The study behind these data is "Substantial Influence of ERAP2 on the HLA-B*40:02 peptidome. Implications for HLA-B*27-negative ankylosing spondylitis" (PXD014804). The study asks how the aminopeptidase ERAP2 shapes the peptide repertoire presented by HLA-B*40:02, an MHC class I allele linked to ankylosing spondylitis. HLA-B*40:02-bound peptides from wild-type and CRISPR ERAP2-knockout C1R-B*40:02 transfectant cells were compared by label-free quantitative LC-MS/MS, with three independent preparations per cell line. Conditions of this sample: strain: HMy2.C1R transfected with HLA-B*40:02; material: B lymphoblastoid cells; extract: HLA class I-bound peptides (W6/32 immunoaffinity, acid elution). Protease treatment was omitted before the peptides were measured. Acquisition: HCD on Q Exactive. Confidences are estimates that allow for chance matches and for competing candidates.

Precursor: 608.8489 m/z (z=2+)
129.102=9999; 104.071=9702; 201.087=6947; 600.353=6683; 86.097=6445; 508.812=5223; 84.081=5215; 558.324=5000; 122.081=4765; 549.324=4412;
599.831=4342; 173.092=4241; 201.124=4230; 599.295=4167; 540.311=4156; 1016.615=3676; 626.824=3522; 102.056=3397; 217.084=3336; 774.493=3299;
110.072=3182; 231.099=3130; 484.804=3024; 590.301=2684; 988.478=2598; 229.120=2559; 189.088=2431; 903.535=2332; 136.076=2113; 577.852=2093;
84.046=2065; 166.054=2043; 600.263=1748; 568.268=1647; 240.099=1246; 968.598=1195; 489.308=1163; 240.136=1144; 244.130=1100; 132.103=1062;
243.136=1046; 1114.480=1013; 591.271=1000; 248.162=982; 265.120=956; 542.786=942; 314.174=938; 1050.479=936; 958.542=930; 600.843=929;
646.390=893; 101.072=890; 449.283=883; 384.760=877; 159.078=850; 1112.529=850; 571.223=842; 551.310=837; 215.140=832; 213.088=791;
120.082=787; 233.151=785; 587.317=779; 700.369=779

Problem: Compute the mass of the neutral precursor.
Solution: 1215.683 Da, found by subtracting 1.00728 from the m/z and multiplying the difference by 2.

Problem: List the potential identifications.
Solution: AELEKRLKET - 0.99

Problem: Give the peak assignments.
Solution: 84.046: Imm-E-H2O, 84.081: Imm-K-NH3, 86.097: Imm-L/I, 102.056: y1-H2O, 173.092: a2, 201.087: b2, 231.099: y2-H2O, 314.174: b3, 484.804: b8 2+, 508.812: y8 2+, 540.311: b9-H2O 2+, 549.324: b9 2+, 646.390: y5, 774.493: y6, 903.535: y7, 968.598: b8, 1016.615: y8

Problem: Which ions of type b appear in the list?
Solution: b2, b3, b8 and b9.

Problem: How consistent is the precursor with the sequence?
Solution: The computed m/z is 608.8484; the error is therefore +0.8 ppm.

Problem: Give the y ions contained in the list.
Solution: y5, y6, y7 and y8.

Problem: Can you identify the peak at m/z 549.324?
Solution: You are looking at b9 2+ at m/z 549.324, which corresponds to the first 9 residues (AELEKRLKE), charge 2+.